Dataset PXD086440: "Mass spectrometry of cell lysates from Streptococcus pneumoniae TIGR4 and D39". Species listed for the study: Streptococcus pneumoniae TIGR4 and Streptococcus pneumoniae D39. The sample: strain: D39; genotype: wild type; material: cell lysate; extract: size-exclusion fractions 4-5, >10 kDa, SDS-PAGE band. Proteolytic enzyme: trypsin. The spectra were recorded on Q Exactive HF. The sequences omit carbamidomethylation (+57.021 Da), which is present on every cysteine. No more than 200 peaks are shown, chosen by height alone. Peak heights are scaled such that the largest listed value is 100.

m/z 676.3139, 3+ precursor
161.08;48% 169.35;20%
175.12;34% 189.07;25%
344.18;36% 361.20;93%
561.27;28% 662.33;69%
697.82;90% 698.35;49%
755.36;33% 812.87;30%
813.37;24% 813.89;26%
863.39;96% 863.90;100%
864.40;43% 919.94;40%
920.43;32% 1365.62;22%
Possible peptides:
* GMITDDERYNAVTAEWR, probability 0.99
PTMs: none
Formula: C86H131N25O30S
Mass error: -0.8 ppm
Bonds covered: 8 of 16
Source protein: DNA-directed RNA polymerase subunit beta' (rpoC, Q04IK7)
Interpreted peaks: [(161.08, "a2"), (175.12, "y1"), (189.07, "b2"), (344.18, "y2-17"), (361.20, "y2"), (561.27, "y4"), (662.33, "y5"), (755.36, "y12^2"), (812.87, "y13^2"), (813.37, "y13^2+i"), (863.39, "y14^2"), (919.94, "y15^2"), (1365.62, "b12")]